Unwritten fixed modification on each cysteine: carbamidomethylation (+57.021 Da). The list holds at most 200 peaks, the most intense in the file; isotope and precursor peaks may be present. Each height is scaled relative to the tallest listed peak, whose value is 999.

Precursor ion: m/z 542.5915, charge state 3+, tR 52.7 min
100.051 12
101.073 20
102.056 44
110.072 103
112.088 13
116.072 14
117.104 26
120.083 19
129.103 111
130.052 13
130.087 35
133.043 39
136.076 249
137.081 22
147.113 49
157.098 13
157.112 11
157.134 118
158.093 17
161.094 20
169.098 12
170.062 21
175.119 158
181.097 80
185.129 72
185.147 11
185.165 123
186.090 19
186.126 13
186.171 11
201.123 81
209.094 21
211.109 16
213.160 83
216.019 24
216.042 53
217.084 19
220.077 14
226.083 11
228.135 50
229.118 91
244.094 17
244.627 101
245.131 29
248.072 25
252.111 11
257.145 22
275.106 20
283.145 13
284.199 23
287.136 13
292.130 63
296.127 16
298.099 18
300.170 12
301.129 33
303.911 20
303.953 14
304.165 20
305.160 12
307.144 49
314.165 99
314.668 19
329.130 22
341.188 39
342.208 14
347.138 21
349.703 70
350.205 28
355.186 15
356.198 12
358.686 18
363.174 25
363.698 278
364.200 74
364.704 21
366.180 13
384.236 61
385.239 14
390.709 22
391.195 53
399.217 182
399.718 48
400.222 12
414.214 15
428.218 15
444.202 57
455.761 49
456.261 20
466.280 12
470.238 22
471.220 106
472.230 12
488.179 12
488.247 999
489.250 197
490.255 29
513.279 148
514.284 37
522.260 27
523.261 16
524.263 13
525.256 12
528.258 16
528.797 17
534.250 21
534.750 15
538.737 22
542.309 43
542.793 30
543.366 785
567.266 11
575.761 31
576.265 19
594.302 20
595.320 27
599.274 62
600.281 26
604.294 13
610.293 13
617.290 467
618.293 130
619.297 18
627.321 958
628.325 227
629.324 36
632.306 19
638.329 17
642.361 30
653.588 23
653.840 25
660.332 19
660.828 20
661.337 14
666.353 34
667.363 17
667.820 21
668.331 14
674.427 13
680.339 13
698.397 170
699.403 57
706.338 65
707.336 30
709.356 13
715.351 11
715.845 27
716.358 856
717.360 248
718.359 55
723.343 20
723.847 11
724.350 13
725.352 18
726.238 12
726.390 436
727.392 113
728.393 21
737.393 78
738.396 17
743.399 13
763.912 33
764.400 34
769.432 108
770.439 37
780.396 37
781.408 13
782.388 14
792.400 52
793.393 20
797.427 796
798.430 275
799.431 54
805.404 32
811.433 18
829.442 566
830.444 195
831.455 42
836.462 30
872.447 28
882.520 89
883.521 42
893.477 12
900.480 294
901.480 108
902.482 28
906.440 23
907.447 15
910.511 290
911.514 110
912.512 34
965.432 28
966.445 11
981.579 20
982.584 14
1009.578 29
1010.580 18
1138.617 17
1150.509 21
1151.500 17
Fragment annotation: 147.113 y1 +K, 307.144 y2 +C, 444.202 y3 +H, 706.338 y5 +YV, 805.404 y6 +V, 965.432 y7 +C, 1150.509 y9 +GQ, 575.761 y9++, 632.306 y10++ +L, 667.820 y11++ +A, 292.130 b2 +YQ, 129.103 y1-H2O, 130.087 y1-NH3, 538.737 y8-NH3++, 723.343 y12-NH3++, 275.106 b2-NH3, 110.072 immonium H, 133.043 immonium C(cam), 136.076 immonium Y, 137.081 immonium Y M+1, 576.265 y9++ M+1, 707.336 y5 M+1, 723.847 y12-NH3++ M+1, 724.350 y12-NH3++ M+2
Leading candidate: YQALGQCVYVHCK - 90%
Calculated monoisotopic mass: 1624.7490 Da
Precursor mass error: +2.2 ppm
Bond coverage: 9 of 12
Residues the ladder does not order: Y1-Q2, G5-Q6, Y9-V10
Further peaks fit a co-eluting peptide: RVGAENVAIVEPSER, charge 3, m/z 542.63; its peaks: 175.119 y1, 384.236 b4, 391.195 y3, 488.247 y4, 513.279 b5, 617.290 y5, 627.321 b6, 716.358 y6, 726.390 b7, 797.427 b8, 829.442 y7, 900.480 y8, 910.511 b9, 1009.578 b10, 1138.617 b11

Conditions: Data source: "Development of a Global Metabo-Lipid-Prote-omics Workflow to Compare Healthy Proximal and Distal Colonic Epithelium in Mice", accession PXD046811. The material is from Mus musculus. Experimental condition: genotype: wild type; health: healthy. Cleaved with trypsin. Spectra were acquired by HCD fragmentation; the instrument was Q Exactive HF-X.